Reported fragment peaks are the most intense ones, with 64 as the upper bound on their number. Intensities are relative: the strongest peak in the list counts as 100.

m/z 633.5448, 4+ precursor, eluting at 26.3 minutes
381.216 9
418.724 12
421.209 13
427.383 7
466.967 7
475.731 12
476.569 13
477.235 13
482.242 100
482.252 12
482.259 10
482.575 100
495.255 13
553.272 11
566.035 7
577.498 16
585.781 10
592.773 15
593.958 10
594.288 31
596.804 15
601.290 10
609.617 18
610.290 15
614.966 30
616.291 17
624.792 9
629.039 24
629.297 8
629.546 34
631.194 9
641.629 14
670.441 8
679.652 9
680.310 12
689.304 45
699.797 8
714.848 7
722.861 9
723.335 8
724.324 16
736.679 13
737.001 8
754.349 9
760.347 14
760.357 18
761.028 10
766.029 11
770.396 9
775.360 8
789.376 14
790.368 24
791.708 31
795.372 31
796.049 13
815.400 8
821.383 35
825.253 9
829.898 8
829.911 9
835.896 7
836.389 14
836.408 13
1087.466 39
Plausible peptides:
* ASGMARDWPDARGIWHNDNKSF - 90%
Formula: C110H159N35O33S | Theoretical neutral mass: 2530.1560 Da | Precursor mass error: -2.3 ppm | Bond coverage: 10 of 21 | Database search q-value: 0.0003 | From protein: Creatine kinase M-type (Ckm, P07310) | Position in protein: 204-225 | Residues whose order the peaks leave open: A1-S2, G3-D7, W8-D10, A11-W15
Assignments:
y3 +KSF: 381.22
y4 +N: 495.26
y5 +D: 610.29
y6 +N: 724.32
y12^2+: 722.86
y12^3+: 482.24
y15^3+ +WPD: 614.97
y20^3+: 791.71
b7: 689.30
b10 +WPD: 1087.47
b15^2+: 835.90
b18^3+ +HND: 679.65
b20^3+ +NK: 760.36
b21^3+ +S: 789.38
prec-H2O^4+: 629.04
prec-NH3^4+: 629.30
y12^3+ isotope: 482.58

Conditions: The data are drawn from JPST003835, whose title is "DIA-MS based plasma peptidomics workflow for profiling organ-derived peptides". This sample is of Mus musculus origin. The study builds a DIA-MS peptidomics workflow for mouse plasma, using organ-derived peptides to make empirical spectral libraries. Peptide extracts from plasma and eleven organs were acquired by DDA and DIA, used to build libraries, and then applied to plasma DIA data. Experimental condition: material: muscle; extract: endogenous peptide extract. Digestion enzyme: none used. Which instrument? timsTOF HT.